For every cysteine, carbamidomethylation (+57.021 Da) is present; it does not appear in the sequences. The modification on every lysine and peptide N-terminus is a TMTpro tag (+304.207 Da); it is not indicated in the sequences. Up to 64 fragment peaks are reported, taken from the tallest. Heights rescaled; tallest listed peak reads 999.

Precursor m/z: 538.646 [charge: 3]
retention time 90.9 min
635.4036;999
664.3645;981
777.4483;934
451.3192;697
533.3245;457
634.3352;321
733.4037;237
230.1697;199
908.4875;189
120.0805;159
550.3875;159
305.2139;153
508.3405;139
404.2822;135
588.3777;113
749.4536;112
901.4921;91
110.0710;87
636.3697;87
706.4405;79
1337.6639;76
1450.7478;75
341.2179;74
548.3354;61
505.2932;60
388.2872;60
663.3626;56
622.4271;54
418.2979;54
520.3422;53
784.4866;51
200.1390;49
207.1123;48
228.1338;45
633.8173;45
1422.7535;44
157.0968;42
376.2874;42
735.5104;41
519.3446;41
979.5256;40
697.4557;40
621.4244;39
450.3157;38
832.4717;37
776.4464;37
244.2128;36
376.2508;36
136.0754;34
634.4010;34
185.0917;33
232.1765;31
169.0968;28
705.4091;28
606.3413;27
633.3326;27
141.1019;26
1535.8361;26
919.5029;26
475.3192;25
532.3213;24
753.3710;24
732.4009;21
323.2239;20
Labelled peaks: y1 451.3192 | y3 635.4036 | y4 706.4405 | b1 404.2822 | b2 533.3245 | b3 664.3645 | b4 777.4483 | b5 908.4875 | b6 979.5256 | y2-18 520.3422 | a1 376.2874 | a3 636.3697 | a4 749.4536 | int(AP-28) 141.1019 | int(PS-28) 157.0968 | int(AP) 169.0968 | int(PS) 185.0917 | tag ion 305.2139
Possible identities: {"VEMLMAPSK": "99%"}
Modified residues: only the fixed ones
Elemental formula: C59[13C]14H126N12[15N]4O19S2
Theoretical neutral mass: 1612.9178 Da
Intensity explained: 63%
Cleavages seen: 7 of 8
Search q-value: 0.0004
Protein match: Kinectin (Ktn1, Q61595)
Protein's organism: Mus musculus
Order not fixed by the main ion series: P7-S8

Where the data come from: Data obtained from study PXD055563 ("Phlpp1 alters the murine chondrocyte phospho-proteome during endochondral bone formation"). The sample is from Mus musculus. Sample details: material: chondrocytes; extract: total protein (unenriched); fraction: 04. Proteins were proteolysed with trypsin. MS used: Orbitrap Fusion Lumos.